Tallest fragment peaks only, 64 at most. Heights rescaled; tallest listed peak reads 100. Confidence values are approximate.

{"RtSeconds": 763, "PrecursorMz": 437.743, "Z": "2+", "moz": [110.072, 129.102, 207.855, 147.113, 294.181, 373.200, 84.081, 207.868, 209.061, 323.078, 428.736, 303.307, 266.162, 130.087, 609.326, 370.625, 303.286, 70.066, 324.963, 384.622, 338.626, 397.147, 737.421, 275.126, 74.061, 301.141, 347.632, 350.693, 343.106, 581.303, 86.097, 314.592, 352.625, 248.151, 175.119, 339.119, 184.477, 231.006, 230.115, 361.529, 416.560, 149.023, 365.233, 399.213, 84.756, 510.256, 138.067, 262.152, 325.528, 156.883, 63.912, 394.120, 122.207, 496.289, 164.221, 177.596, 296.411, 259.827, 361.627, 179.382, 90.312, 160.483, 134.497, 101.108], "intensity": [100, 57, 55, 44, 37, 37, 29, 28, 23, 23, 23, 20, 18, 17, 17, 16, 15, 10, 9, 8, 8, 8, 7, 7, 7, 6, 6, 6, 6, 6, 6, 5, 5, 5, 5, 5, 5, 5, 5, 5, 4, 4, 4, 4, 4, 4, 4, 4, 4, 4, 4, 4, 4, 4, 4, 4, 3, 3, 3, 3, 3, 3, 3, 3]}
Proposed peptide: HKVSEFK, 98%
Mods: none
Molecular formula: C40H63N11O11
Calculated mass: 873.4709 Da
Explained intensity: 47%
Stretches of unproven order: S4-E5
What each peak is: 110.072 immonium H, 129.102 y1-H2O, 147.113 y1, 294.181 y2, 84.081 immonium K-NH3, 428.736 prec-H2O 2+, 266.162 b2, 130.087 y1-NH3, 609.326 y5, 737.421 y6, 581.303 b5, 248.151 b2-H2O, 365.233 b3, 510.256 y4, 101.108 immonium K

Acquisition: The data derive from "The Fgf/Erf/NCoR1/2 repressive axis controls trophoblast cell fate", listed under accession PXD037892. The biological source of the sample is Mus musculus. Recorded for this sample: strain: TSGFP trophoblast stem cell line; material: trophoblast stem cells; genotype: Tbl1x-3xFlag overexpression; treatment: PD0325901; dose: 3 µM; extract: anti-FLAG co-immunoprecipitation of nuclear extract, on-bead digest; method: Q Exactive HF. The protease used was trypsin. Ion dissociation was performed by HCD.